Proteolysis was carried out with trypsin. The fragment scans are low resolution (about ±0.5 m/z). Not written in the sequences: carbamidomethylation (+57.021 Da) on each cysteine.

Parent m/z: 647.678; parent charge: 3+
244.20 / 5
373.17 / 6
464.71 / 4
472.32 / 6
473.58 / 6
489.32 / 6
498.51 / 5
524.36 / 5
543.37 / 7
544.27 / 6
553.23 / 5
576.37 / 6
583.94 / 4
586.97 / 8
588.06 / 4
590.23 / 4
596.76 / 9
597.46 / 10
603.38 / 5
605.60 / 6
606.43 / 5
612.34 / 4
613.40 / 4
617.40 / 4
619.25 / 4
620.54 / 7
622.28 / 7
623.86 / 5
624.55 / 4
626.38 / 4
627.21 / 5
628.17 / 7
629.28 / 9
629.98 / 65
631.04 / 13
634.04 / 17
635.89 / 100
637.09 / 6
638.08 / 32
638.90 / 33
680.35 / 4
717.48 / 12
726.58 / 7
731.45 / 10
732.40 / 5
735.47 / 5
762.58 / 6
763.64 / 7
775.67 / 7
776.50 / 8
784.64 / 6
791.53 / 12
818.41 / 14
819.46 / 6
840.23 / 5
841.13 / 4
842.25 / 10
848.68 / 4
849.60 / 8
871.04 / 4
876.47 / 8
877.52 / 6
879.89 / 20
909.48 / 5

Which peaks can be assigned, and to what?
y2 +PK 244.20; y3 +E 373.17; y4 +V 472.32; y5 +A 543.37; y7 +ST 731.45; y8 +S 818.41; y10²⁺ +TQ 524.36; y15²⁺ 791.53; y16²⁺ +T 842.25; b16²⁺ 849.60; b11-H2O²⁺ 596.76; y7 isotope 732.40; y8 isotope 819.46

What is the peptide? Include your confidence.
1) EETPKLPVTQSSTAVEPK | 99%

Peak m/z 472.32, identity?
m/z 472.32 is assigned as y4, that is, the last 4 residues (VEPK), charge 1+.